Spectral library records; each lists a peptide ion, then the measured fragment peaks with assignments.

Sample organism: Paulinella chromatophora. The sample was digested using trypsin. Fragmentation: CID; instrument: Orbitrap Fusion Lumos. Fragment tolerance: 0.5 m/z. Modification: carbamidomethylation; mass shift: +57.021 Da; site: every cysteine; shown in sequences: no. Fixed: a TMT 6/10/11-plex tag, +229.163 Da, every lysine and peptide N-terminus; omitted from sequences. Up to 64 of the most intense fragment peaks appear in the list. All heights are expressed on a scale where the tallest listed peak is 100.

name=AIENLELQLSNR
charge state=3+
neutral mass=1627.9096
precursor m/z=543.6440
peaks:
242.13,12 288.31,3 289.24,24 [y2] 300.16,4 300.96,3 309.36,6
329.29,3 356.75,3 357.37,4 358.21,4 365.79,19 [y6++] 376.25,87 [y3]
377.26,9 [y3 13C] 385.77,28 [b5++] 386.49,3 414.34,5 [b2] 421.63,7 430.27,9 [y7++]
441.67,9 450.47,58 [b6++] 458.21,3 462.94,4 472.33,26 [y4-NH3] 486.71,6 [y8++]
489.34,47 [y4] 490.39,11 [y4 13C] 498.04,3 499.29,6 505.33,4 506.92,100 [b7++]
515.34,31 [a3] 516.24,4 525.48,4 526.45,4 527.47,6 528.82,3
531.80,8 532.54,7 534.42,3 534.92,3 537.80,9 [parent-H2O+++] 562.16,3
570.95,36 [b8++] 599.09,3 617.32,48 [y5] 618.38,12 [y5 13C] 627.58,96 [b9++] 656.71,4
657.33,23 [b4] 658.28,6 [b4 13C] 662.11,5 670.97,38 [b10++] 713.40,5 [y6-NH3] 718.95,3
730.42,32 [y6] 731.41,8 [y6 13C] 770.40,14 [b5] 771.57,4 [b5 13C] 842.49,3 859.49,13 [y7]
860.25,3 899.50,53 [b6] 900.62,15 [b6 13C] 1012.53,6 [b7]
Estimated probability: 0.99

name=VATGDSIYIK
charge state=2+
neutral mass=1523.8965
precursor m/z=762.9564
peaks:
230.22,27 301.25,13 [a1] 329.30,24 [b1] 330.08,7 376.30,33 [y1] 377.26,13
400.32,24 [b2] 457.29,6 484.43,5 489.44,12 [y2] 490.35,16 501.31,11 [b3]
502.27,4 [b3 13C] 503.21,12 503.61,10 643.14,5 650.32,100 652.40,25 [y3]
653.29,24 673.33,80 [b5] 674.29,46 [b5 13C] 687.42,7 699.51,5 700.25,11
731.93,14 732.62,8 735.46,39 741.28,17 742.15,7 742.79,8
745.42,7 754.52,54 815.14,4 826.32,5 826.79,5 852.46,38 [y5]
853.59,69 855.42,5 [b7-H2O] 856.24,5 873.59,13 [b7] 874.52,18 875.48,5
950.46,6 [y6-NH3] 1024.53,7 [y7] 1025.49,18 1026.43,4 1036.30,4 1036.80,4
1037.63,29 1125.83,5 1126.56,22 1127.77,9 1149.04,6 1150.53,32
1179.59,5 [y9-NH3] 1196.58,20 [y9] 1197.69,58 1198.67,11 1296.57,13 1297.74,6
1367.84,56 1368.91,35 1370.67,11 1371.73,14
Estimated probability: 0.99

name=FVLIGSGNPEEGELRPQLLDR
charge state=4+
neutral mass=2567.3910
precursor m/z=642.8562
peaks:
316.22,8 351.68,23 380.37,23 409.90,8 414.80,7 423.86,21
429.15,5 443.40,32 449.31,6 [y7++] 476.24,12 [b2] 487.11,7 500.26,24
500.79,18 501.42,8 506.10,10 509.33,17 512.19,20 518.28,100 [y13+++]
556.16,17 [y14+++] 589.36,81 [b3] 590.41,22 [b3 13C] 598.70,20 599.43,16 604.13,12 [y16+++]
604.77,5 613.77,9 617.22,28 623.19,56 [y17+++] 634.31,55 654.57,15
655.18,10 661.03,12 663.34,16 [y11++] 664.09,14 678.93,9 702.47,55 [b4]
703.49,29 [b4 13C] 719.52,5 728.10,13 [y12++] 758.47,8 759.43,26 [b5] 760.66,9
767.37,8 768.04,7 776.17,58 776.83,94 [y13++] 777.49,34 799.00,5
810.78,5 833.39,26 [y14++] 834.00,27 861.83,18 [y15++] 862.46,16 903.59,11 [b7]
905.50,14 [y16++ or b15-H2O++] 906.20,12 925.43,44 926.57,12 934.37,98 [y17++] 999.52,18 [b8-H2O]
1000.60,6 1001.55,6 1017.52,18 [b8] 1018.53,17
Estimated probability: 0.99

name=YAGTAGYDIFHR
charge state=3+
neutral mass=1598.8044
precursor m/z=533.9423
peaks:
175.16,15 [y1] 230.24,8 [y3++] 286.93,16 302.78,14 312.13,30 [y2] 336.09,15
338.27,40 338.87,9 344.17,23 [y5++] 347.29,8 [b5++] 375.78,19 [b6++] 376.34,21
425.76,22 [y6++] 426.27,12 454.23,28 [y7++] 454.81,21 457.36,13 [b7++] 458.22,11
459.22,100 [y3] 460.15,36 [y3 13C] 472.25,8 473.32,9 478.09,9 489.73,21 [y8++]
490.30,16 505.53,14 506.21,13 512.66,10 513.63,14 521.21,13 [b3]
522.26,10 525.58,11 528.03,70 [parent-H2O+++] 528.81,9 572.18,32 [y4] 573.32,18
579.27,14 604.29,22 [y11++ or b4-H2O] 605.37,9 610.42,9 622.34,39 [b4] 623.33,13 [b4 13C]
678.40,13 687.34,76 [y5] 688.34,42 [y5 13C] 693.32,43 [b5] 694.35,20 [b5 13C] 713.21,8
713.81,14 [b11++] 722.59,9 725.31,9 750.37,81 [b6] 751.44,42 [b6 13C] 752.54,8
850.37,17 [y6] 851.44,13 882.41,23 907.33,17 [y7] 908.25,27 913.43,13 [b7]
914.51,8 [b7 13C] 1028.54,25 [b8] 1029.54,24 1030.52,8
Estimated probability: 0.99

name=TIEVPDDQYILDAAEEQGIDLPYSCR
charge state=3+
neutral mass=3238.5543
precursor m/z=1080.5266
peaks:
422.14,11 [y3] 444.26,5 [b2] 573.15,15 [b3] 574.29,4 [b3 13C] 575.15,5 646.27,7
664.25,3 [y5-H2O] 672.36,52 [b4] 673.53,16 [b4 13C] 682.30,100 [y5] 683.26,55 [y5 13C] 684.29,9
702.80,5 759.79,4 795.26,24 [y6] 796.28,21 797.25,5 816.44,4
851.74,4 852.36,21 [b13++] 888.05,7 910.43,34 [y7] 911.49,17 [y7 13C] 912.31,14
929.27,6 1000.27,3 1023.61,4 [y8] 1024.39,5 1043.51,4 1059.55,6
1060.15,8 1108.99,5 [b18++] 1109.53,33 1110.24,12 1111.42,5 1128.35,4
1166.23,33 1208.56,9 [y10] 1209.59,5 [y10 13C] 1223.24,10 [b20++] 1223.98,10 1256.20,4
1270.98,8 1271.57,7 1280.44,54 1290.50,5 [b9] 1291.68,5 1320.18,6
1337.41,4 [y11] 1403.73,5 [b10] 1404.38,9 1404.97,8 1405.65,3 1516.77,8 [b11]
1517.80,8 [b11 13C] 1518.57,4 1631.62,6 [b12] 1703.82,9 1773.67,11 [b14] 1774.71,26
1776.00,8 1887.77,4 1888.65,5 1903.96,7
Estimated probability: 0.99